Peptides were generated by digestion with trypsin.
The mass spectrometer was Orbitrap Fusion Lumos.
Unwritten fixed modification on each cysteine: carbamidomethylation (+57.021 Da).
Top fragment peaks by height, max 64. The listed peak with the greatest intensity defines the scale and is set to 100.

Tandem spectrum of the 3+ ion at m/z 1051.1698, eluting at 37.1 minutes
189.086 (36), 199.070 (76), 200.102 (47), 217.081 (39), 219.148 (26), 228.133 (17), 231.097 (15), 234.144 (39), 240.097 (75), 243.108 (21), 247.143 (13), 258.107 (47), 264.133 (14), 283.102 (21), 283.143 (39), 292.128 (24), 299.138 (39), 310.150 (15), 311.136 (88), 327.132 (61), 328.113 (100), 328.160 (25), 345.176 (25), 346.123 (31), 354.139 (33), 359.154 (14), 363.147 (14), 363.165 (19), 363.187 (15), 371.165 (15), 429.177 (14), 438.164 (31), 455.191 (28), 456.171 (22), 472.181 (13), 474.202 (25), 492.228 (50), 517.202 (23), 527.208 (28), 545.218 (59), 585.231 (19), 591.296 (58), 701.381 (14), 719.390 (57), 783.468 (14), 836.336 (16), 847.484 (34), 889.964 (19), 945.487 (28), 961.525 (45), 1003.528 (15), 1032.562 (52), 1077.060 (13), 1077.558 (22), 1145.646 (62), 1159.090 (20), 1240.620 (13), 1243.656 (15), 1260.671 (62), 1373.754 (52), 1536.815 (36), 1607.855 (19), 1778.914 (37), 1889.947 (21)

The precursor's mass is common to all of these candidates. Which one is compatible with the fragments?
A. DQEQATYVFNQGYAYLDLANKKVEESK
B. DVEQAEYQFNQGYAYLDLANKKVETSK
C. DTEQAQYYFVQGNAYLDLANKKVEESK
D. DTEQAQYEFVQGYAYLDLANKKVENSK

C fits best. Matched b and y ions stand at 14 for A, 3 for B, 21 for C and 5 for D.

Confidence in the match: 0.99
Assignments:
ion	m/z
a2	189.086
b2-H2O	199.070
int. QA	200.102
b2	217.081
int. FV-CO	219.148
int. VQ	228.133
int. TE	231.097
y2	234.144
int. EQ-H2O	240.097
int. GNA	243.108
int. FV	247.143
int. EQ	258.107
int. QY-CO	264.133
int. YF-CO	283.143
int. QY	292.128
int. YY-CO	299.138
int. YF	311.136
int. YY	327.132
b3-H2O	328.113
int. QAQ	328.160
y3-H2O	345.176
b3	346.123
int. TEQ	359.154
int. AQY	363.165
y3	363.187
int. QGNA	371.165
int. QYY	455.191
b4-H2O	456.171
int. YYF	474.202
y4	492.228
b5-H2O	527.208
b5	545.218
y5	591.296
y6-H2O	701.381
y6	719.390
b7	836.336
y7	847.484
y16^2	889.964
y17-NH3^2	945.487
y8	961.525
y18^2	1003.528
y9	1032.562
y19^2	1077.060
y19^2+i	1077.558
y10	1145.646
y11-NH3	1243.656
y11	1260.671
y12	1373.754
y13	1536.815
y14	1607.855
y16	1778.914
y17-NH3	1889.947